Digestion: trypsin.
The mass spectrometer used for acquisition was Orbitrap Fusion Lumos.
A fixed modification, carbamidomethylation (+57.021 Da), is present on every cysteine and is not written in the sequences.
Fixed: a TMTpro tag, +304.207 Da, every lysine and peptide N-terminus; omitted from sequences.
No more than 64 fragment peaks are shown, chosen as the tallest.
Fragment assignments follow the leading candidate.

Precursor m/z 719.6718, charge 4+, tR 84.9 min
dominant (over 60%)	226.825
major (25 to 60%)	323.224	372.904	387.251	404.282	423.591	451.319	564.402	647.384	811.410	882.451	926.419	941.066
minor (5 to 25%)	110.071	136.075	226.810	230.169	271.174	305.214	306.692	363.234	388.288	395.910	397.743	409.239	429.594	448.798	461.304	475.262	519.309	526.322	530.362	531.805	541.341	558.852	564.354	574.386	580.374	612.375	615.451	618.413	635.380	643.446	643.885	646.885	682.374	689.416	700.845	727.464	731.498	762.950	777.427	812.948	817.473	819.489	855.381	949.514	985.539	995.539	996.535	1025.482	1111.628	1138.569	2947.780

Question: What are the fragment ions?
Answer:
136.075 → imm(Y)
305.214 → intact tag
404.282 → b1
451.319 → y1
519.309 → b2
564.402 → y2
643.446 → internal IPK
682.374 → b3
727.464 → y3
762.950 → b8++
811.410 → b4
819.489 → b9++
882.451 → b5
941.066 → y11++
985.539 → y5
995.539 → b6
996.535 → b6 M+1

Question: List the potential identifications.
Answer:
1. VDYEAIPKLPGVEEYIK (0.99)

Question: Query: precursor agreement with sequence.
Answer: The theoretical m/z is 719.6714, which gives an error of +0.6 ppm.

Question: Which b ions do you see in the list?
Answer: b1, b2, b3, b4, b5, b6, b8 and b9.

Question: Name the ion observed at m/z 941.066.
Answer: The ion at m/z 941.066 is y11++, corresponding to the last 11 residues (PKLPGVEEYIK), charge 2+.

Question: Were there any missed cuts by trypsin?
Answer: Count: 1. Location: after K8.